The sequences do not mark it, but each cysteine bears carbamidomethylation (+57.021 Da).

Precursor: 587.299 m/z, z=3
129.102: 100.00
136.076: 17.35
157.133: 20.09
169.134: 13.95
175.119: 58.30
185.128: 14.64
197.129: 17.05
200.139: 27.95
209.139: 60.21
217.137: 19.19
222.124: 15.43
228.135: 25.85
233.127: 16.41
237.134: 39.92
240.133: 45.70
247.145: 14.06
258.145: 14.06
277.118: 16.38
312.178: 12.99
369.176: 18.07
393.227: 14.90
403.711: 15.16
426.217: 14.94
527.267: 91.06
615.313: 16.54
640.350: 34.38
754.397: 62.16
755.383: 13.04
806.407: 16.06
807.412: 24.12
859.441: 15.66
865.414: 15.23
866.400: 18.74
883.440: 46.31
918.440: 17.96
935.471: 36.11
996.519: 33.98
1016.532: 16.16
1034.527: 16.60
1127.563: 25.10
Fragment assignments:
175.119,y1 +R
312.178,y2 +H
426.217,y3 +N
527.267,y4 +T
640.350,y5 +L
754.397,y6 +N
883.440,y7 +E
996.519,y8 +L
1127.563,y9 +M
258.145,b2 +EK
865.414,y7-H2O
866.400,y7-NH3
807.412,y13-NH3++
240.133,b2-H2O
369.176,b3-H2O
615.313,b5-H2O
859.441,b7-H2O
200.139,internal NL-CO
228.135,internal NL
247.145,internal FV
277.118,internal EF
Leading candidate: EKEFVMLENLTNHR (confidence 0.99)
Chemical formula: C76H122N22O24S; Share of listed intensity explained: 57%; Bonds covered: 10 of 13; Protein: LTD domain-containing protein (ASPBRDRAFT_61553, A0A1L9V2F2); Protein positions: 272-285; Residues whose order the peaks leave open: E1-K2, E3-V5

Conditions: Origin (species): Aspergillus brasiliensis CBS 101740. Sample details: strain: CBS 101740; material: conidia; treatment: pulsed light; dose: 1.24 J/cm2. The protease used was trypsin. Note that the instrument was Q Exactive HF.